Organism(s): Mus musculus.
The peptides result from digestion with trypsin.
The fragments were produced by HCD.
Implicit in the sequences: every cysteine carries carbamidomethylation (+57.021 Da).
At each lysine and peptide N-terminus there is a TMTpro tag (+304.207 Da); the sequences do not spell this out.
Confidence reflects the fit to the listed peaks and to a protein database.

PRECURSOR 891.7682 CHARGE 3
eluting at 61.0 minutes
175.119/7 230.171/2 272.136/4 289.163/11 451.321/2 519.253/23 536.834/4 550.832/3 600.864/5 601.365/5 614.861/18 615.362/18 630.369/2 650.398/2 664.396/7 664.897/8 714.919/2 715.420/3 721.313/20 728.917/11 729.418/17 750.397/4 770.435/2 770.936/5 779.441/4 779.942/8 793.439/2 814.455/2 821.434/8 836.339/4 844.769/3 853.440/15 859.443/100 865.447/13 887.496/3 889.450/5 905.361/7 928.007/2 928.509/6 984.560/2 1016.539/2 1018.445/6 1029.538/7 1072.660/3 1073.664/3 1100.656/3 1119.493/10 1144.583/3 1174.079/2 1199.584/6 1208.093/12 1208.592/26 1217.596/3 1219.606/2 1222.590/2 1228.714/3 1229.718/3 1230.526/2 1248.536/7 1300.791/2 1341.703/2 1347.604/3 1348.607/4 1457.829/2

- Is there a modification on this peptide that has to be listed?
  Yes. The peptide carries the following: phosphorylation on S13.

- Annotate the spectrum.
  175.119 [y1] | 272.136 [y2-NH3] | 289.163 [y2] | 519.253 [y4] | 550.832 [b7++] | 614.861 [b8++] | 615.362 [b8++ M+1] | 630.369 [b2-NH3] | 664.396 [b9++] | 664.897 [b9++ M+1] | 721.313 [y6] | 728.917 [b10++] | 729.418 [b10++ M+1] | 770.435 [b11-H2O++] | 779.441 [b11++] | 779.942 [b11++ M+1] | 814.455 [b4-NH3] | 836.339 [y7] | 905.361 [y8-H3PO4] | 928.007 [b14-H3PO4++] | 984.560 [b6-NH3] | 1018.445 [y9-H3PO4] | 1072.660 [a7] | 1073.664 [a7 M+1] | 1100.656 [b7] | 1119.493 [y10-H3PO4] | 1228.714 [b8] | 1229.718 [b8 M+1] | 1248.536 [y11-H3PO4] | 1347.604 [y12-H3PO4] | 1348.607 [y12-H3PO4 M+1]

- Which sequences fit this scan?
  WRPSIGVQVETIS(ph)DSDTENR, probability 0.98